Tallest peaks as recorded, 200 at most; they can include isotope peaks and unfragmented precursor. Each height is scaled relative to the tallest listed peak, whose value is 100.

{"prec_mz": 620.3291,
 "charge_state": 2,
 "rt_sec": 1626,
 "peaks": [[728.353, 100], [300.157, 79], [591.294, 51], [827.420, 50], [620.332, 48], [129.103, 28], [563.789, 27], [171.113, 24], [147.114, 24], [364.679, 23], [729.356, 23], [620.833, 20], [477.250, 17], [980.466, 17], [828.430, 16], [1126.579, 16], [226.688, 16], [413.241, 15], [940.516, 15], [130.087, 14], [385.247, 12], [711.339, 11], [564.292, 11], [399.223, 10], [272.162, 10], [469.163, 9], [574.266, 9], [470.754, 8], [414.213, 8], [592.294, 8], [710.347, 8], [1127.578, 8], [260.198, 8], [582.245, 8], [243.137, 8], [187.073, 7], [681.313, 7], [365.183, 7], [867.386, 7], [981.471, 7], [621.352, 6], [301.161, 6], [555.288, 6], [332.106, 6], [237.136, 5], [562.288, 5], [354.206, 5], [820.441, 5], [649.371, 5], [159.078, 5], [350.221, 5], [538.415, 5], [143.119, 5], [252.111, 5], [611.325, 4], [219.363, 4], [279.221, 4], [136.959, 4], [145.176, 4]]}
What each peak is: 147.11: y1; 260.20: y2; 477.25: y4; 591.29: y5; 728.35: y6; 364.68: y6^2+; 827.42: y7; 414.21: y7^2+; 940.52: y8; 470.75: y8^2+; 1126.58: y10; 563.79: y10^2+; 171.11: b2; 300.16: b3; 413.24: b4; 649.37: b6; 820.44: b8; 980.47: b9; 129.10: y1-H2O; 130.09: y1-NH3; 574.27: y5-NH3; 143.12: a2; 272.16: a3; 385.25: a4; 611.33: p-H2O^2+; 620.33: p^2+; 159.08: internal GE-CO; 187.07: internal GE; 237.14: internal VH; 243.14: internal EL; 252.11: internal HN; 332.11: internal NGC(cam); 350.22: internal LVH; 399.22: internal GELV; 469.16: internal HNGC(cam); 301.16: b3 M+1; 365.18: y6^2+ M+1; 564.29: y10^2+ M+1; 592.29: y5 M+1; 620.83: p^2+ M+1; 729.36: y6 M+1; 828.43: y7 M+1; 981.47: b9 M+1; 1127.58: y10 M+1
Ranked matches:
1. LGELVHNGC(cam)IK, probability 99%
Mods: carbamidomethylation on C9
Molecular formula: C53H90N16O16S
Precursor error: -0.4 ppm
Share of listed intensity explained: 89%
Bonds covered: 10 of 10
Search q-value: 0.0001
Protein: Chromodomain-helicase-DNA-binding protein 1 (CHD1, O14646)
Location: 1168-1178
Order taken from the database: none

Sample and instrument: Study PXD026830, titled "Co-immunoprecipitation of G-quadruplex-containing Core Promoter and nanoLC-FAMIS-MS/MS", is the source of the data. The sample derives from Homo sapiens. Experimental condition: strain: HEK293T; material: nuclear extract; extract: pull-down with biotinylated G4-containing core promoter DNA; treatment: vehicle (DMSO). Digestion: trypsin. Note that the data were acquired on Orbitrap Exploris 480 with HCD fragmentation.